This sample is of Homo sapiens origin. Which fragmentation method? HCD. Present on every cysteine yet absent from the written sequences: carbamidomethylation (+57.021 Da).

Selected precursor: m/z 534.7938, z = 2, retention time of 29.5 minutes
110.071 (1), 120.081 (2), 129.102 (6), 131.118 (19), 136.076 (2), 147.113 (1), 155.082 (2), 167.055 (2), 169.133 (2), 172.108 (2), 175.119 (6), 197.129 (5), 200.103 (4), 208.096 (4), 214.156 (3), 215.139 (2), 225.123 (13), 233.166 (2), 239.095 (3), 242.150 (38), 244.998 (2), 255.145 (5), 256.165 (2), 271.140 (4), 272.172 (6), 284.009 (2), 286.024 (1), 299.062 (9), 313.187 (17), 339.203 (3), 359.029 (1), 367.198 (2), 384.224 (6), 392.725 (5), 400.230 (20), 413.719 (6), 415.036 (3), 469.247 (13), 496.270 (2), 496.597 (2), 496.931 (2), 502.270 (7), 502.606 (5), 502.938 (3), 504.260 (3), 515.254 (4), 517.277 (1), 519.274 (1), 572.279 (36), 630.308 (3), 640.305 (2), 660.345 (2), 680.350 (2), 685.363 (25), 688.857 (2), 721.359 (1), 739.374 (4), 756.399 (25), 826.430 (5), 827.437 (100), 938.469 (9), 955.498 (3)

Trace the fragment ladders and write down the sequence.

The precursor ion (m/z 534.7938, charge 2+) has a neutral mass of 1067.573 Da.

y series read C-terminus first; origin at water plus a proton (19.018):
y1 175.119: +156.101 = R
y2 272.172: +97.053 = P
y3 400.230: +128.058 = Q
y4 515.254: +115.024 = D
y5 572.279: +57.025 = G
y6 685.363: +113.084 = L/I
y7 756.399: +71.036 = A
y8 827.437: +71.038 = A
y9 955.498: +128.061 = Q
Subtract the last y ion from the whole peptide (MH+): 113.08 = L/I

b series read N-terminus first; origin at a proton (1.007):
b2 242.150: +241.143 = possibly L/I + Q (order not shown)
b3 313.187: +71.037 = A
b4 384.224: +71.037 = A

The matched sequence, IQAALGDQPR, has a theoretical mass of 1067.572 Da. Note that the steps do not separate L from I.

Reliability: very strong
Identified fragments: 172.11 int QA-CO; 175.12 y(1); 200.10 int QA; 214.16 a(2); 225.12 b(2)-NH3; 242.15 b(2); 255.15 y(2)-NH3; 256.17 int AAL; 271.14 int QAA; 272.17 y(2); 313.19 b(3); 367.20 b(4)-NH3; 384.22 b(4); 400.23 y(3); 469.25 y(9)-H2O^2; 515.25 y(4); 572.28 y(5); 685.36 y(6); 739.37 y(7)-NH3; 756.40 y(7); 827.44 y(8); 938.47 y(9)-NH3; 955.50 y(9)